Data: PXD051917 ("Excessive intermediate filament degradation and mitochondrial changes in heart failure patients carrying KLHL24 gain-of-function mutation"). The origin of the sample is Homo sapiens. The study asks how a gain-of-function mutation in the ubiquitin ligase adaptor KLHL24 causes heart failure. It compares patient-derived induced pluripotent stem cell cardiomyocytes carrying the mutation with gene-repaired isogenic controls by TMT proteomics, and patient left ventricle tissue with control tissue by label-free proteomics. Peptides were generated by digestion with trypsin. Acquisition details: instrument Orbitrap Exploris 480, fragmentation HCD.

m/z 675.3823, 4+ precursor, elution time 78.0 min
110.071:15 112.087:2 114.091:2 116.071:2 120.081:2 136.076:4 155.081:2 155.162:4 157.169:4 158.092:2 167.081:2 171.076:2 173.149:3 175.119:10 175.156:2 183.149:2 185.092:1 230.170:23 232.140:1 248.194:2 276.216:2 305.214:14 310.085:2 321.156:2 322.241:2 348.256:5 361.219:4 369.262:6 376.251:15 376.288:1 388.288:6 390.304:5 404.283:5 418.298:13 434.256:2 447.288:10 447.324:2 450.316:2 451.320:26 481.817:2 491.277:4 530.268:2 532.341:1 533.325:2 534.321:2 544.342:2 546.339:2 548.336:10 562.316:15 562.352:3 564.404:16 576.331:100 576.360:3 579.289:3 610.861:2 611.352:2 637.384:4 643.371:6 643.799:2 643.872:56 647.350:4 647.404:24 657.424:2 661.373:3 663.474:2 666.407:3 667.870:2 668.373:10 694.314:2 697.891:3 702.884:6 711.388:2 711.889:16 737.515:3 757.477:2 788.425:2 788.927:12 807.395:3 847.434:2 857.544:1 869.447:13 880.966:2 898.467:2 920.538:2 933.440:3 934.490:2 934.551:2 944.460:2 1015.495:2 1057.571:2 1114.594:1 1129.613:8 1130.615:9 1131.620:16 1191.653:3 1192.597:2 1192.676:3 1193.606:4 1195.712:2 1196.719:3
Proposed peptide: (tmtpro)-K(tmtpro)PQEEDSPGPSTSSVLK(tmtpro) (near certain)
Modified residues: a TMTpro tag on the N-terminus, a TMTpro tag on K1 and a TMTpro tag on K17
Elemental formula: C99[13C]21H199N23[15N]6O39
Calculated mass: 2697.5007 Da
Mass error: -0.2 ppm
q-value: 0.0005
Source protein: Selenoprotein S (SELENOS, Q9BQE4)
Position in protein: 134-150
Protein's organism: Homo sapiens
Residues whose order the peaks leave open: P2-Q3, P8-G9, P10-S11, T12-S14
Fragment annotation:
ion	m/z
y1	451.320
b7++	711.889
y2	564.404
cleaved tag	305.214
b9++	788.927
b6++	668.373
b1++	369.262
b7-H2O++	702.884
b1	737.515
y3	663.474
b3++	481.817
b4++	546.339
b11++	880.966
b5++	610.861